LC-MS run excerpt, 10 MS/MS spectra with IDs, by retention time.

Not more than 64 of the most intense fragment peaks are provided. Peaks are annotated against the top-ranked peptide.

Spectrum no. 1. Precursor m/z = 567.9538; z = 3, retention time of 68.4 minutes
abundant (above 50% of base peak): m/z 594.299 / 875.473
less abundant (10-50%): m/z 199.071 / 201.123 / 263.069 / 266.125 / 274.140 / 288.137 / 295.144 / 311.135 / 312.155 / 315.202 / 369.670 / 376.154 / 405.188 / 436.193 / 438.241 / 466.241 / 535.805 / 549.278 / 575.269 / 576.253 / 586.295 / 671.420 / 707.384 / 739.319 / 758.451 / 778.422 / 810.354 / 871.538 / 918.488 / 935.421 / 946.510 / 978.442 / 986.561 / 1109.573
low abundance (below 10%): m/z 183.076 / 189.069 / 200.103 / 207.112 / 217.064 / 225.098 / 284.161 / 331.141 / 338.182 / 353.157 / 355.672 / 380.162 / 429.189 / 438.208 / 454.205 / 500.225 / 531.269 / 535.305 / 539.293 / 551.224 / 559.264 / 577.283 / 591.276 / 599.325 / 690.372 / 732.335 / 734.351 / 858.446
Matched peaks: {"y7": 875.473, "y4": 594.299, "b8-NH3": 810.354, "y5": 707.384, "b6-H2O++": 288.137, "y6": 778.422, "y8": 946.510, "b6-H2O": 575.269, "y3": 466.241, "b10-NH3": 978.442, "b6-NH3": 576.253, "b7-H2O++": 369.670, "b7-NH3": 739.319, "y9": 1109.573, "y7++": 438.241, "b3-NH3": 311.135, "int. AGH": 266.125, "b8-H2O++": 405.188, "b5-H2O": 438.208, "y7-NH3": 858.446, "b2-NH3": 183.076, "b9-NH3++": 454.205, "b2": 200.103, "y2": 338.182, "int. AGHY": 429.189}
Putative peptide: QAQAGHYAPAIQQYR
Est. probability: 0.99
Alternative assignments: n/a
Monoisotopic mass: 1700.8383 Da
Share of listed intensity explained: 51%
Cleavages seen: 9 of 14
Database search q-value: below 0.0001
Neutral mass: 1700.840 Da
Order taken from the database: Q1-A2, Q3-H6, Y14-R15
Probably mixed in: M[Oxidation]DLSSLRPAK [z=2] - b2 263.069, y3 315.202, b3 376.154, y6 671.420, y7 758.451, y8 871.538, y9 986.561

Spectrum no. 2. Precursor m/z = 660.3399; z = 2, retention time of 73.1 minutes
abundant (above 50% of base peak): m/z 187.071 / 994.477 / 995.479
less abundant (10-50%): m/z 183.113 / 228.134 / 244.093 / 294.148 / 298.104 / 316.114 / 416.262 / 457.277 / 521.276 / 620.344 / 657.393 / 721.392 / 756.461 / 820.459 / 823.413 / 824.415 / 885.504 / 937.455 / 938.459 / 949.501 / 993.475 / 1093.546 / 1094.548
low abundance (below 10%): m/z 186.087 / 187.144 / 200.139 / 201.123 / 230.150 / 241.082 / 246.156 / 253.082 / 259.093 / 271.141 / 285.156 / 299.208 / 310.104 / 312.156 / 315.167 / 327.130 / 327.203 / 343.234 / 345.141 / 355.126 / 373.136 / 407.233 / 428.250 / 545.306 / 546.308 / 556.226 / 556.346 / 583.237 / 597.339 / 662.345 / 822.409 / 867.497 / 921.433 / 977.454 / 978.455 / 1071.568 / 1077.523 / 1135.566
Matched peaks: {"b3": 228.134, "y9": 993.475, "y4": 416.262, "y2": 246.156, "y5": 545.306, "a4": 299.208, "y7": 822.409, "a3": 200.139, "b4": 327.203}
Putative peptide: GAVVGNYNEGLAR
Est. probability: 0.90
Alternative assignments: n/a
Monoisotopic mass: 1318.6630 Da
Share of listed intensity explained: 11%
Cleavages seen: 6 of 12
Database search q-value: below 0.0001
Neutral mass: 1318.665 Da
Order taken from the database: G1-V3, G5-N6, Y7-N8, G10-L11, A12-R13
Probably mixed in: GEGEEVTVNLM[Oxidation]K [z=2] - b2 187.071, b3 244.093, y2 294.148, b4 373.136, y3 407.233, y4 521.276, y5 620.344, y6 721.392, y7 820.459, y8 949.501, y10 1135.566

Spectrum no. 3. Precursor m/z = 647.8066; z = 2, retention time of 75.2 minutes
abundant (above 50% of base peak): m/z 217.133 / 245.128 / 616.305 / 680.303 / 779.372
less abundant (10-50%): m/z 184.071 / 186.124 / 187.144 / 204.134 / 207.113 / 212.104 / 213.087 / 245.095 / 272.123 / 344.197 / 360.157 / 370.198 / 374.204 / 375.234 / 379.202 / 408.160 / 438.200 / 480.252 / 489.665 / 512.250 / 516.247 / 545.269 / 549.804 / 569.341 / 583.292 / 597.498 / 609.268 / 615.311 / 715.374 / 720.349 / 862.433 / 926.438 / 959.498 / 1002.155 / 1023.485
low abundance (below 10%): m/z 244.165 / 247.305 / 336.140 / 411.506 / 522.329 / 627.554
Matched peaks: {"y7": 680.303, "y7-CH4SO": 616.305, "y8": 779.372, "y6": 609.268, "int. PFV": 344.197, "y8-CH4SO": 715.374, "y9": 926.438, "y10++": 512.250, "b5": 516.247, "y10-CH4SO": 959.498, "y10": 1023.485, "b3": 272.123, "y6-CH4SO": 545.269, "y10-CH4SO++": 480.252, "y4": 438.200, "y2-H2O": 186.124, "int. DPF": 360.157, "b6": 615.311, "y2": 204.134, "y4-CH4SO": 374.204}
Putative peptide: VGDPFVAGNSM[Oxidation]GK
Est. probability: 0.99
Alternative assignments: n/a
Monoisotopic mass: 1293.6023 Da
Share of listed intensity explained: 59%
Cleavages seen: 7 of 12
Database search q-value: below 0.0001
Neutral mass: 1293.599 Da
Order taken from the database: V1-D3, G8-N9, S10-M11, G12-K13

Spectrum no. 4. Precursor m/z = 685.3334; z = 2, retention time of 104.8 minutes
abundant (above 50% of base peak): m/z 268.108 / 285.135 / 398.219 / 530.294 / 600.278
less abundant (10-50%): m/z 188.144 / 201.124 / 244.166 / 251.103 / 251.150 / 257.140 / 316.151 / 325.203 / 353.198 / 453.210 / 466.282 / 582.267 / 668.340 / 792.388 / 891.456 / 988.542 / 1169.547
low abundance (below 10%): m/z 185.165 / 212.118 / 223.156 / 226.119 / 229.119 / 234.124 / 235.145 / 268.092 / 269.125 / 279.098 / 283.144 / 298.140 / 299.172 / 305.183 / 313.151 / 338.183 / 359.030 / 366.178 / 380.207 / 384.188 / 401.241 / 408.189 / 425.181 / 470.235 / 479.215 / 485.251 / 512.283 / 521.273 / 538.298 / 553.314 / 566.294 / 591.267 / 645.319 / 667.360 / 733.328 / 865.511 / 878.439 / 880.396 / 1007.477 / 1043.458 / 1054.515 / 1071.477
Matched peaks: {"y5": 530.294, "b3": 316.151, "y7": 792.388, "b2": 201.124, "y10": 1169.547, "y8": 891.456, "y5-H2O": 512.283, "y3": 305.183, "y6": 645.319, "b3-H2O": 298.140, "int. PQSA": 384.188, "y9": 1054.515, "int. PQS": 313.151, "b4": 479.215}
Putative peptide: SIDYVFDPQSAK
Est. probability: 0.99
Alternative assignments: n/a
Monoisotopic mass: 1368.6561 Da
Share of listed intensity explained: 23%
Cleavages seen: 7 of 11
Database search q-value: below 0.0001
Neutral mass: 1368.652 Da
Order taken from the database: S1-I2, P8-Q9, S10-K12

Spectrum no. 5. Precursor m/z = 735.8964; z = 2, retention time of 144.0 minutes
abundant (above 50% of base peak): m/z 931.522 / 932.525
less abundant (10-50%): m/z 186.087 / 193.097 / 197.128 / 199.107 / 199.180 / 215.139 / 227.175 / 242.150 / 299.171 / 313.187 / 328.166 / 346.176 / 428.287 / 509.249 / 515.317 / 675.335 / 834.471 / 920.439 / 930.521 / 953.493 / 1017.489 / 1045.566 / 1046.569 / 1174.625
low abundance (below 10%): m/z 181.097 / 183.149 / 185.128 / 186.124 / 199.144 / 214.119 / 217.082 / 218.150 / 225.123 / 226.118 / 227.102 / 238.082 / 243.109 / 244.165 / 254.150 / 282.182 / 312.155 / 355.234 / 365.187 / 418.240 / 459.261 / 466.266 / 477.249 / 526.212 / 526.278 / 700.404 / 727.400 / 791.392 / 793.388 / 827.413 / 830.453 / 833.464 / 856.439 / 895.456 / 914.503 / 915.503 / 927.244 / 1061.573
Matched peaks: {"b2": 186.087, "y8": 930.521, "b3": 299.171, "y4-NH3": 509.249, "y7": 833.464, "y4": 526.278}
Putative peptide: NALQNPPPLGFFR
Est. probability: 0.90
Alternative assignments: n/a
Monoisotopic mass: 1469.7779 Da
Share of listed intensity explained: 11%
Cleavages seen: 5 of 12
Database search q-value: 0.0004
Neutral mass: 1469.778 Da
Order taken from the database: N1-A2, Q4-N5, P7-L9, G10-R13

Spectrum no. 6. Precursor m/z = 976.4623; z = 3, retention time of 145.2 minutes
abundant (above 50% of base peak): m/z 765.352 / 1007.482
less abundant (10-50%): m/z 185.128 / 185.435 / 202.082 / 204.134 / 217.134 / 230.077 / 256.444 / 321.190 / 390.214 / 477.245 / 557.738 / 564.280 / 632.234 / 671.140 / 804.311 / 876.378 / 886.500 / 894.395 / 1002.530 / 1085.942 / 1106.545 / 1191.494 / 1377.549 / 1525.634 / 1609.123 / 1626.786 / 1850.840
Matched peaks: {"y8": 765.352, "y10": 1007.482, "y9": 894.395, "y11": 1106.545, "b2": 185.128, "y3": 390.214, "y2": 204.134, "y9-H2O": 876.378, "y4": 477.245, "y17": 1850.840, "int. ND": 230.077, "y5": 564.280, "int. SN": 202.082}
Putative peptide: ALFGSNDVTTAHSDYEIVLEGGSSSWGK
Est. probability: 0.90
Alternative assignments: n/a
Monoisotopic mass: 2926.3621 Da
Share of listed intensity explained: 63%
Cleavages seen: 10 of 27
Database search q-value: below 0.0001
Neutral mass: 2926.365 Da
Order taken from the database: A1-L2, F3-A11, H12-I17, G21-S23, G27-K28

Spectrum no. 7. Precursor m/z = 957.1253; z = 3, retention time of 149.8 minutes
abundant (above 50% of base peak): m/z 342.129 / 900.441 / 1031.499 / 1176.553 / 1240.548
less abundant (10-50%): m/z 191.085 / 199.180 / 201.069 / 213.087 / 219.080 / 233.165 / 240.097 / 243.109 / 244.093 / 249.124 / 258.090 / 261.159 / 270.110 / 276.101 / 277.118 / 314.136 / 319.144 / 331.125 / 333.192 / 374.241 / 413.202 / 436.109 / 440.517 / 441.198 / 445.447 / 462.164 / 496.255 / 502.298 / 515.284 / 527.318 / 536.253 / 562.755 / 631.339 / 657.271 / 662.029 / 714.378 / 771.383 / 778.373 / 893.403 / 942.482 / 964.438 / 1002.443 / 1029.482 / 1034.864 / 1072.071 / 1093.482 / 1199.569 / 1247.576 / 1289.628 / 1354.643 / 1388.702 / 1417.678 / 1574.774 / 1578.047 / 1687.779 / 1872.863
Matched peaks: {"y11-CH4SO": 1176.553, "y9-CH4SO": 900.441, "y11": 1240.548, "y5": 502.298, "int. SGAD": 331.125, "y9": 964.438, "y10": 1093.482, "y7-CH4SO": 714.378, "y10-CH4SO": 1029.482, "b3": 276.101, "y8": 893.403, "b2": 219.080, "a2": 191.085, "y3": 374.241, "b3-H2O": 258.090, "y7": 778.373, "y15-CH4SO": 1574.774, "y12-CH4SO": 1289.628, "y6": 631.339, "y13-CH4SO": 1388.702, "b5": 462.164, "b14": 1417.678, "int. GAD": 244.093, "int. GAN": 243.109, "b2-H2O": 201.069}
Putative peptide: MSGADLEQASLKDAVLFEADM[Oxidation]EGANLK
Est. probability: 0.90
Alternative assignments: n/a
Monoisotopic mass: 2868.3521 Da
Share of listed intensity explained: 47%
Cleavages seen: 12 of 26
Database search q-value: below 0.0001
Neutral mass: 2868.354 Da
Order taken from the database: M1-S2, A4-D5, L6-A14, V15-L16, G23-A24, N25-K27
Probably mixed in: IIPDEVTDPYFQYWK [z=2] - y2 333.192, y3 496.255, y5 771.383, y7 1031.499, y9 1247.576

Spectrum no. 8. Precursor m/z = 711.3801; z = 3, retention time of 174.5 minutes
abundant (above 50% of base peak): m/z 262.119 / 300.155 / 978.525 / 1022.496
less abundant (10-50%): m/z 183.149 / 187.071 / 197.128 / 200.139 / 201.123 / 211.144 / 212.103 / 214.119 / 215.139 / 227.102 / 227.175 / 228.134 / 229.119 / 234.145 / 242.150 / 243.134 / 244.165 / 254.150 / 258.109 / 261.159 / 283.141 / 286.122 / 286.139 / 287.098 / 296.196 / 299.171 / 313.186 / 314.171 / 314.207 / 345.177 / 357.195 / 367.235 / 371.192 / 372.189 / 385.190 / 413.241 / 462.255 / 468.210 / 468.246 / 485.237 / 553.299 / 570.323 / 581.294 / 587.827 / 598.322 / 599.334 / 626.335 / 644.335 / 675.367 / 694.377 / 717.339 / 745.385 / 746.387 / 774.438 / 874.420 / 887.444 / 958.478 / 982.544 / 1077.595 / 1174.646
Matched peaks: {"y9": 978.525, "b3": 262.119, "y6": 675.367, "y11": 1174.646, "int. PMGV": 385.190, "b8": 717.339, "y10": 1077.595, "y7": 774.438, "y2": 234.145, "int. PVG": 254.150, "int. PMG": 286.122, "b11": 958.478, "y4": 462.255, "y11++": 587.827, "b10": 887.444, "int. IGA": 242.150, "int. VNV": 313.186, "y3-H2O": 345.177}
Putative peptide: GGFAPMGVIGAPVGFVNVVESK
Est. probability: 0.90
Alternative assignments: n/a
Monoisotopic mass: 2131.1136 Da
Share of listed intensity explained: 33%
Cleavages seen: 10 of 21
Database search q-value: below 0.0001
Neutral mass: 2131.118 Da
Order taken from the database: G1-F3, A4-V8, I9-G10, G14-F15, N17-V18, V19-E20, S21-K22

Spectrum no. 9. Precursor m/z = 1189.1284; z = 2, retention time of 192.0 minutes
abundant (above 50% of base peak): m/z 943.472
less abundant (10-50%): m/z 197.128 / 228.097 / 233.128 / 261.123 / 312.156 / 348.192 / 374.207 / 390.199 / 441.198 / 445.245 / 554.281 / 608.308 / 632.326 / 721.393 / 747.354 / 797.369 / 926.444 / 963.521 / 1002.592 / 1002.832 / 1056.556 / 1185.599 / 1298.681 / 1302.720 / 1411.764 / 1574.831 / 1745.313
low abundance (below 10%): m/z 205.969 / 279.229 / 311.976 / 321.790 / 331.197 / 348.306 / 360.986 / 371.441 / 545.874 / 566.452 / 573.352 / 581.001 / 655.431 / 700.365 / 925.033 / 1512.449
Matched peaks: {"y8": 943.472, "y11": 1298.681, "int. PY": 261.123, "int. IPY": 374.207, "b3-H2O": 228.097, "y9": 1056.556, "y5": 632.326, "y13": 1574.831, "y10": 1185.599, "int. PY-CO": 233.128, "y6": 747.354, "int. PYLA": 445.245, "int. PYLAYL": 721.393, "y12": 1411.764, "int. PYLAY": 608.308, "int. PVDE": 441.198, "y8-NH3": 926.444, "y3": 390.199, "int. PVD": 312.156, "int. PVDEL": 554.281, "int. PV": 197.128, "int. YLA": 348.192}
Putative peptide: ASSIPYLAYLLEIPVDELNEK
Est. probability: 0.90
Alternative assignments: n/a
Monoisotopic mass: 2376.2464 Da
Share of listed intensity explained: 72%
Cleavages seen: 9 of 20
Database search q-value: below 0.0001
Neutral mass: 2376.242 Da
Order taken from the database: A1-A8, P14-V15, E17-L18, N19-K21

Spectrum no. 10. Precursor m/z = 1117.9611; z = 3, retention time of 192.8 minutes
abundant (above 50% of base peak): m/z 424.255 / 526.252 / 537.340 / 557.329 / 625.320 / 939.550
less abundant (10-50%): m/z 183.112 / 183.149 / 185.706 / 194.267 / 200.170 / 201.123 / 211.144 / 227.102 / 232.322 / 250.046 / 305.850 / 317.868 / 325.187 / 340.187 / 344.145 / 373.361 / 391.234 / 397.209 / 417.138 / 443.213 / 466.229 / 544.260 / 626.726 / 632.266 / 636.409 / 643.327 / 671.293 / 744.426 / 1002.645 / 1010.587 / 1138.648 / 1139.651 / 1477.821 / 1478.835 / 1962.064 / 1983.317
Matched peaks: {"y9": 939.550, "y5": 557.329, "b6-H2O": 625.320, "b5-H2O": 526.252, "int. PLNVL": 537.340, "int. PLNV": 424.255, "int. PLN": 325.187, "int. PLNVLV": 636.409, "a2": 201.123, "b3": 344.145, "int. IP": 211.144, "int. IP-CO": 183.149, "int. PLEG": 397.209, "y15 iso1": 1478.835, "y15": 1477.821, "int. PLE": 340.187, "int. PE": 227.102, "y10": 1010.587, "b5": 544.260, "b6": 643.327, "y12": 1138.648, "b4": 443.213}
Putative peptide: DLDVTVIPLNVLVPIDGTPLEGAAPVSVPEIAK
Est. probability: 0.90
Alternative assignments: n/a
Monoisotopic mass: 3350.8589 Da
Share of listed intensity explained: 74%
Cleavages seen: 9 of 32
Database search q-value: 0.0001
Neutral mass: 3350.861 Da
Order taken from the database: D1-D3, I7-T18, P19-E21, G22-A23, P25-V28, P29-K33

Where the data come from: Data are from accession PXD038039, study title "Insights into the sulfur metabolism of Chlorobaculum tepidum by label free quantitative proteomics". The origin of the sample is Chlorobaculum tepidum TLS. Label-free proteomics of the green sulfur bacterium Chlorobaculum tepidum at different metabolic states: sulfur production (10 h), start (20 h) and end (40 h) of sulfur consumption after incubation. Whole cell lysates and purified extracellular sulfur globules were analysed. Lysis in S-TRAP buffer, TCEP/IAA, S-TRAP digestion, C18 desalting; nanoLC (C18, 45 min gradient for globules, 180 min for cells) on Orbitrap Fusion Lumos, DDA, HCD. The sample: material: whole cell lysate; time: 40 hours post incubation. Protein digestion was performed with trypsin. Fragmentation method: HCD.